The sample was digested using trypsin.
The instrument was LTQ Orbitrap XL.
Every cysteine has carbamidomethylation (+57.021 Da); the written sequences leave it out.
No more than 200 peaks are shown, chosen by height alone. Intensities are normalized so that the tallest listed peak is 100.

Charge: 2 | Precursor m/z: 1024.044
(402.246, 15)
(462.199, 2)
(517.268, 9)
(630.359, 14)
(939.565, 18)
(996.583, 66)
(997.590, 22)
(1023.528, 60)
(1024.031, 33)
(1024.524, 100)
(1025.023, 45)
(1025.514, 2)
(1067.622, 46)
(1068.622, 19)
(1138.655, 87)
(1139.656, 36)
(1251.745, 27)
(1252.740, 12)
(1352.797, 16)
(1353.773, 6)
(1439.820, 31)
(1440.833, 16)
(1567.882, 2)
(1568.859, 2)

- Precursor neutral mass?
  Mass (neutral) 2046.073 Da, computed as (m/z − 1.00728) × 2.

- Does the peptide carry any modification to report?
  Nope.

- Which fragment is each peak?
  402.246 → y3 +LNR
517.268 → y4 +D
630.359 → y5 +L
939.565 → y8 +PLV
996.583 → y9 +G
1067.622 → y10 +A
1138.655 → y11 +A
1251.745 → y12 +I
1352.797 → y13 +T
1439.820 → y14 +S
1567.882 → y15 +Q
462.199 → b5-H2O
997.590 → y9+i
1068.622 → y10+i
1139.656 → y11+i
1252.740 → y12+i
1440.833 → y14+i

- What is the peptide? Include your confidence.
  SSGFTQSTIAAGPLVLDLNR
Assignment confidence: 0.99

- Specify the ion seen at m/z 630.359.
  The signal at m/z 630.359 corresponds to y5, namely the last 5 residues (LDLNR), charge 1+.

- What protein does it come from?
  Two component system DNA-binding transcriptional dual regulator (phoP, Q88NM1), residues 119 to 138.